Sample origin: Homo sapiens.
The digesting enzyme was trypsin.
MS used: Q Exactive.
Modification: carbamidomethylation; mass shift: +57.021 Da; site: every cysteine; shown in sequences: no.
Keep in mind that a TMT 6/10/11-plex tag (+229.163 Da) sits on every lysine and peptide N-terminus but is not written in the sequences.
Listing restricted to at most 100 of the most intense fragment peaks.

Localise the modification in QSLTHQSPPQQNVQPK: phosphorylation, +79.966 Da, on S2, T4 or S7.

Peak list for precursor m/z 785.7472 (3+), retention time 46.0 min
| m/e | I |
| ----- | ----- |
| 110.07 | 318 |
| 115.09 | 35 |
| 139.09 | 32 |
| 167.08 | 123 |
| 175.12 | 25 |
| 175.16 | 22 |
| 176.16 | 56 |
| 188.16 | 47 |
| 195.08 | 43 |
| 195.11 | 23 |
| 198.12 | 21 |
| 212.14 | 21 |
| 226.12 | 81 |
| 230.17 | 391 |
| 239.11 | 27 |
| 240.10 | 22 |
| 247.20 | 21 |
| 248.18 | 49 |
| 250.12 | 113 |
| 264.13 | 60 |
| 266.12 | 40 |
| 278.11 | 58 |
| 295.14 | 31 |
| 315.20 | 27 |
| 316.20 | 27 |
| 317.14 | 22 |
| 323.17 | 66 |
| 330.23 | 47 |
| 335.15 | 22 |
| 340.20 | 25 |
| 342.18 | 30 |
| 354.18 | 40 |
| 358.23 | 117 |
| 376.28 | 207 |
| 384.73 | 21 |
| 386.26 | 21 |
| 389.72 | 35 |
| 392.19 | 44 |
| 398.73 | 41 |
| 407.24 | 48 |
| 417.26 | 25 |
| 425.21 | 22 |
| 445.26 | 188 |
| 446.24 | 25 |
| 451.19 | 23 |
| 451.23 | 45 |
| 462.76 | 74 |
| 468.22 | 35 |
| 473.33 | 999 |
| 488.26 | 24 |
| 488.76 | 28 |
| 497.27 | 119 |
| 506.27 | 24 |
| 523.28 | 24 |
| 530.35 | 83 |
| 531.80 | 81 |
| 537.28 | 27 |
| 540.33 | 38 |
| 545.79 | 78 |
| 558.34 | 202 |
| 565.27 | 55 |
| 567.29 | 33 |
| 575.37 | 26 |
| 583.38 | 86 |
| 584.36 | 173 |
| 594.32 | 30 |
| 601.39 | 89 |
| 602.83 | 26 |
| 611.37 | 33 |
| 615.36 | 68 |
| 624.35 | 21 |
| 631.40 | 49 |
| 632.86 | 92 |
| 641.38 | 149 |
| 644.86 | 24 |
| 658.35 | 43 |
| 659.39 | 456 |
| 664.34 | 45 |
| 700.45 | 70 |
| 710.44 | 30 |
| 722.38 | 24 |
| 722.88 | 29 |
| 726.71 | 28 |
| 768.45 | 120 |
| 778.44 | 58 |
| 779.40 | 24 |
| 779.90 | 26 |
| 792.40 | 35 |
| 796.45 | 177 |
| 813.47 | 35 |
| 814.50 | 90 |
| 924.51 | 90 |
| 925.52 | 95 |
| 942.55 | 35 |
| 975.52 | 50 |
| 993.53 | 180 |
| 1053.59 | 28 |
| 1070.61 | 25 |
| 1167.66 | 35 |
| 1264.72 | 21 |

Assigned site S7: QSLTHQS[Phospho]PPQQNVQPK. S7, not T4, is consistent with b4 at 659.39, b5 at 796.45 and b6 at 924.51. There is a fit between b2 at 445.26, b3 at 558.34 and b4 at 659.39 and S7, and none between b2 at 445.26, b3 at 558.34 and b4 at 659.39 and S2.

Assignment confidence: firm, 99%
Fragment matches:
473.33  y2
659.39  b4
230.17  tag ion
110.07  Imm-H
376.28  y1
558.34  b3
445.26  b2
993.53  b7-H3PO4
796.45  b5
584.36  y3-NH3
641.38  b4-H2O
768.45  a5
497.27  b7-H3PO4++
358.23  b1
925.52  b6 13C
632.86  y9++
924.51  b6
814.50  y5
601.39  y3
583.38  y3-H2O
530.35  a3
226.12  internal PQ
545.79  b8-H3PO4++
462.76  b6++
700.45  y4
323.17  internal PPQ
778.44  b5-H2O
565.27  internal PPQQN
631.40  a4
330.23  a1
664.34  internal PPQQNV
451.23  internal PPQQ
658.35  b10-H3PO4++
398.73  b5++
354.18  internal PQQ
266.12  internal HQ
540.33  b3-H2O
942.55  y6
1167.66  y8
468.22  internal PQQN
389.72  b5-H2O++
567.29  internal PQQNV
594.32  b9-H3PO4++
342.18  internal QNV
722.88  b11-H3PO4++ 13C
1053.59  y7-NH3
239.11  internal TH
779.90  b12-H3PO4++ 13C
417.26  a2
1070.61  y7
779.40  b12-H3PO4++
722.38  b11-H3PO4++
195.11  internal PP
1264.72  y9
624.35  y9-NH3++
198.12  internal PQ-CO